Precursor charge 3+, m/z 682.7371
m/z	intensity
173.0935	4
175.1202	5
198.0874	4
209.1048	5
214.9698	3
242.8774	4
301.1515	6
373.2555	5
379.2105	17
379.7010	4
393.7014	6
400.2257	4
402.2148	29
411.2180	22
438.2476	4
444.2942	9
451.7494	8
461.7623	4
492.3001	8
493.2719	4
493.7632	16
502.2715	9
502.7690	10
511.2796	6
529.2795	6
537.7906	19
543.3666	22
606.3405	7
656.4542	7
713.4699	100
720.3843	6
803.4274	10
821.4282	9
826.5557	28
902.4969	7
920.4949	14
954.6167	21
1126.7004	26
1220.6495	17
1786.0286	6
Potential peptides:
1) HAAVLNNTVTAQIGIVAVVR (confident)
Calculated monoisotopic mass: 2045.1746 Da
Mass error: +7.3 ppm
Share of listed intensity explained: 87%
Protein match: Olfactory receptor 51E2 (OR51E2, Q9H255)
Location: 131-150
Organism: Homo sapiens
Identified fragments: 173.0935 is internal TA; 175.1202 is y(1); 209.1048 is b(2); 301.1515 is internal TAQ; 373.2555 is y(3); 379.2105 is b(4); 402.2148 is b(8)-18^2; 411.2180 is b(8)^2; 444.2942 is y(4); 451.7494 is b(9)-18^2; 492.3001 is b(5); 502.2715 is b(10)-18^2; 502.7690 is b(10)-17^2; 511.2796 is b(10)^2; 537.7906 is b(11)-18^2; 543.3666 is y(5); 606.3405 is b(6); 656.4542 is y(6); 713.4699 is y(7); 720.3843 is b(7); 803.4274 is b(8)-18; 821.4282 is b(8); 826.5557 is y(8); 902.4969 is b(9)-18; 920.4949 is b(9); 954.6167 is y(9); 1126.7004 is y(11); 1220.6495 is b(12)

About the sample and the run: The biological source of the sample is Homo sapiens. Enzyme: trypsin. The technique used to fragment the peptides was HCD.